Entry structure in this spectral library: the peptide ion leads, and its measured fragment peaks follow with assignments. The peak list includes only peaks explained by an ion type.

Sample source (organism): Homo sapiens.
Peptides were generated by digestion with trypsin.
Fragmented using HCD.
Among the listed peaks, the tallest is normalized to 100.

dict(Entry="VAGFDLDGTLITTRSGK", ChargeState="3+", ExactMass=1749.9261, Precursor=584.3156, masses=[120.081, 129.101, 143.118, 147.113, 171.113, 177.102, 201.122, 205.097, 228.134, 229.119, 263.101, 320.124, 391.161, 517.309, 574.824, 649.367, 688.871, 762.450, 790.917, 826.435, 976.598, 1148.620], heights=[86, 32, 94, 23, 58, 21, 21, 15, 29, 18, 13, 58, 14, 14, 29, 88, 58, 66, 100, 97, 24, 54], annotation=["immonium F", "y1-H2O", "a2", "y1", "b2", "internal GF-CO", "internal DL-CO", "internal GF", "b3", "internal DL", "internal FD", "internal GFD", "internal AGFD", "y10++", "y11++", "y6", "y13++", "y7", "y15++", "y16++", "y9", "y11"])
Confidence: confident, 99%